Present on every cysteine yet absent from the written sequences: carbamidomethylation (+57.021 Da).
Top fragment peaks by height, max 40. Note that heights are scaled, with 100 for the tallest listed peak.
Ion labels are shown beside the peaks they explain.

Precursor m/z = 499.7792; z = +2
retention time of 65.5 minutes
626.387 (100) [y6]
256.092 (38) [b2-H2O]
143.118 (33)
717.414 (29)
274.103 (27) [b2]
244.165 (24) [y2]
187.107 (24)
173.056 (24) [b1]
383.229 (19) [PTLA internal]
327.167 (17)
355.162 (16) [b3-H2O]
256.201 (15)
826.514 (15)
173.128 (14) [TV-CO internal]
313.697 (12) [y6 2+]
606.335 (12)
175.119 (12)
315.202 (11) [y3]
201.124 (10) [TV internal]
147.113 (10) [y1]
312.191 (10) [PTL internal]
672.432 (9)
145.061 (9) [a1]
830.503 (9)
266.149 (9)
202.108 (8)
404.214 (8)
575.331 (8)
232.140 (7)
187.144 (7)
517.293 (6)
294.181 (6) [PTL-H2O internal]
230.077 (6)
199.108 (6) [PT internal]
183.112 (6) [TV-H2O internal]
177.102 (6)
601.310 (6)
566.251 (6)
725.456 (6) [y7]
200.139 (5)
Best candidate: [Carbamyl]-ETVPTLAPK
ID confidence: near certain, 99%
Lower-ranked matches: n/a
Mods: carbamylation on the N-terminus; Order taken from the database: P4-L6

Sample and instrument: This one is from Homo sapiens. Sample conditions: strain: NB4; material: cells; medium: RPMI-1640; method: label-free nanoLC-MS/MS, Q Exactive, Top10 HCD. Cleaved with trypsin. Frag. method: HCD.